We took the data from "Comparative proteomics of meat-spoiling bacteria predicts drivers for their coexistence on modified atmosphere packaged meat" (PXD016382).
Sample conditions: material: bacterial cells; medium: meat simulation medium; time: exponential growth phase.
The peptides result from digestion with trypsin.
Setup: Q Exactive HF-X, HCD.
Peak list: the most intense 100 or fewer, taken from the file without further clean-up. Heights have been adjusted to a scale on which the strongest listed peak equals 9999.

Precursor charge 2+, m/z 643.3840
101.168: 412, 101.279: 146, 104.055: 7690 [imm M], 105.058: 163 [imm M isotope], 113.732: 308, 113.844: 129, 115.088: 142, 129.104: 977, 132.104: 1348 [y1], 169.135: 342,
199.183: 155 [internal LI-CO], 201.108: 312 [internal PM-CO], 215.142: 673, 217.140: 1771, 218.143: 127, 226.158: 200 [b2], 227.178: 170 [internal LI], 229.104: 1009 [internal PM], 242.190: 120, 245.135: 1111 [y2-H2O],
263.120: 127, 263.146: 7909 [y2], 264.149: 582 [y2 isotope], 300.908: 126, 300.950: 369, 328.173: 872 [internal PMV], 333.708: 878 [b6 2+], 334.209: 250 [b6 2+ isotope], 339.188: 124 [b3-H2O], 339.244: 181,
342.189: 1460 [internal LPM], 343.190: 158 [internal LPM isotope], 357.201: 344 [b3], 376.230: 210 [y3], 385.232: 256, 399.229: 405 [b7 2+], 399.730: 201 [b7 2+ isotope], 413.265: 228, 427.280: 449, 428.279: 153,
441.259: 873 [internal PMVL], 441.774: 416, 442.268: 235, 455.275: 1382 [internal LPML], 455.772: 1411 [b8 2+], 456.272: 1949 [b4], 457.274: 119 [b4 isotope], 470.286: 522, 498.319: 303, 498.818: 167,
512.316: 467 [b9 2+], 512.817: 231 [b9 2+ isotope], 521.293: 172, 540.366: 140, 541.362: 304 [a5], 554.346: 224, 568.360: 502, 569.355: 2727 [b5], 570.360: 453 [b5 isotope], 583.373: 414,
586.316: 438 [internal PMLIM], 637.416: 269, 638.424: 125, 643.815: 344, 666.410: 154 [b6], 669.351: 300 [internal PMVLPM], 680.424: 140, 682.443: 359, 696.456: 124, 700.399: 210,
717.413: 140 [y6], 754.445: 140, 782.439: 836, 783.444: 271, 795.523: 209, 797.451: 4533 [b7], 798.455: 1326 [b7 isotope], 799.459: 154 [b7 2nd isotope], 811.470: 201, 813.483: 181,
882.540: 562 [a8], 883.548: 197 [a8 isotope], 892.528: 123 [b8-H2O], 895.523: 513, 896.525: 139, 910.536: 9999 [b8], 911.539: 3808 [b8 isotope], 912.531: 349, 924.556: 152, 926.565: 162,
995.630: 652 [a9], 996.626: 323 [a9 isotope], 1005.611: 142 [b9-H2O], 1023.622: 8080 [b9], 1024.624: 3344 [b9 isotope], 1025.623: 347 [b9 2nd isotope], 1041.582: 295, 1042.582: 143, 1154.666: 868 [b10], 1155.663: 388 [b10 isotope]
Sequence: KPMVLPMLIMI
ID confidence: 0.99
Modifications: none; Molecular formula: C60H108N12O12S3; Theoretical neutral mass: 1284.7372 Da; Precursor error: +12.6 ppm; Backbone bonds with an ion: 9 of 10; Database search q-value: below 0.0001